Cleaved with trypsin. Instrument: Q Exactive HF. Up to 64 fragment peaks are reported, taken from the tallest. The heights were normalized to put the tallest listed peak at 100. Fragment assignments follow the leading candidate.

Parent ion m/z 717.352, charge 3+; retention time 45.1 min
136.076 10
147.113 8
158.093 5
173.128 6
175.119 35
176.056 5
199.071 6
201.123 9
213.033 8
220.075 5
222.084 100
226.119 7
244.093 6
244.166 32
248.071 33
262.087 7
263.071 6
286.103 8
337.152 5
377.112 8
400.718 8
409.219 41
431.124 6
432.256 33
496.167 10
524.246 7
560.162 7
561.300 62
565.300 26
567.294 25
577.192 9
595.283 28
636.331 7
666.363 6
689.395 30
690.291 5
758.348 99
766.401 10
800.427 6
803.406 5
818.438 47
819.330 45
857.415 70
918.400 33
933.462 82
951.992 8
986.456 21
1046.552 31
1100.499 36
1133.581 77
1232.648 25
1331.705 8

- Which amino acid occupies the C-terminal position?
  Arginine, written R.

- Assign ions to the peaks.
  y1 +R	175.119
y4 +SGL	432.256
y5 +E	561.300
y6 +K	689.395
y7 +E	818.438
y8 +D	933.462
y9 +L	1046.552
y10 +S	1133.581
y10^2	567.294
y11 +V	1232.648
y12^2 +V	666.363
y14^2 +AE	766.401
y17^2 +ENK	951.992
b2 +SC(cam)	248.071
b3 +E	377.112
b6 +NKA	690.291
b7 +E	819.330
b8 +V	918.400
y1-17	158.093
y7-18	800.427
y7-18^2	400.718
a2	220.075
int SL-28	173.128
int SL	201.123
int EN	244.093

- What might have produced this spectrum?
  SC(cam)ENKAEVVSLDEKESGLR
Assignment confidence: secure

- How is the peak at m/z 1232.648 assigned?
  The identity of the m/z 1232.648 peak is y11: the last 11 residues (VSLDEKESGLR), charge 1+.

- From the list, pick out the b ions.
  b2, b3, b6, b7 and b8.

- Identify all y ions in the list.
  y1, y4, y5, y6, y7, y8, y9, y10, y11, y12, y14 and y17.